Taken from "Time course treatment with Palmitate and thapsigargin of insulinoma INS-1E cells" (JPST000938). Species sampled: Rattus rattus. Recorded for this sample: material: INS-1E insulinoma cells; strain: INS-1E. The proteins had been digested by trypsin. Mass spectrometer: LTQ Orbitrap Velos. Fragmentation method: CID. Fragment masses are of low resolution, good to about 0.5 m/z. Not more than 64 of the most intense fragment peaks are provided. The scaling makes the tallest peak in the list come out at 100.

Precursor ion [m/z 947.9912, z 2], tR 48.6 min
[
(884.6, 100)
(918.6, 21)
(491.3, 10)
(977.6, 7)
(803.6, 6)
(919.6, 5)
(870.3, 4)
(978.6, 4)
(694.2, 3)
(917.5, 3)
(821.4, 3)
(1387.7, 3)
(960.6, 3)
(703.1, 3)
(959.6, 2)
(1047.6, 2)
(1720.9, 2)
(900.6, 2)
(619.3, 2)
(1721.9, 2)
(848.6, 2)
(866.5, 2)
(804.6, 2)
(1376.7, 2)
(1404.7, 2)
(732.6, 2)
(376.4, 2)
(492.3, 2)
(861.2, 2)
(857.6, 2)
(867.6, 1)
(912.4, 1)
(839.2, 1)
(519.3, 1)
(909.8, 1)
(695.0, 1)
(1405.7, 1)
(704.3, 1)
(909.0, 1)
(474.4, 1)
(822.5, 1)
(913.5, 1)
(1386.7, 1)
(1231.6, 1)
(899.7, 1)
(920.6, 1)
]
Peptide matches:
* [iTRAQ8plex]-ADQLADESLESTRR [99%]
Elemental formula: C70[13C]7H131N24[15N]O30 | Theoretical neutral mass: 1893.9699 Da | Intensity explained: 35% | From protein: Synaptosomal-associated protein 25 (Snap25, P60881) | Protein positions: 18-31 | Stretches of unproven order: A1-D2, Q3-A5, S8-E10, S11-R13
Marked peaks:
519.3: y4
977.6: y8
703.1: y12^2+
491.3: b2
803.6: b5
918.6: b6
1047.6: b7
1376.7: b10
1720.9: b13
959.6: y8-18
960.6: y8-17
1387.7: y12-17
900.6: b6-18
492.3: b2 isotope
804.6: b5 isotope
919.6: b6 isotope
978.6: y8 isotope
1721.9: b13 isotope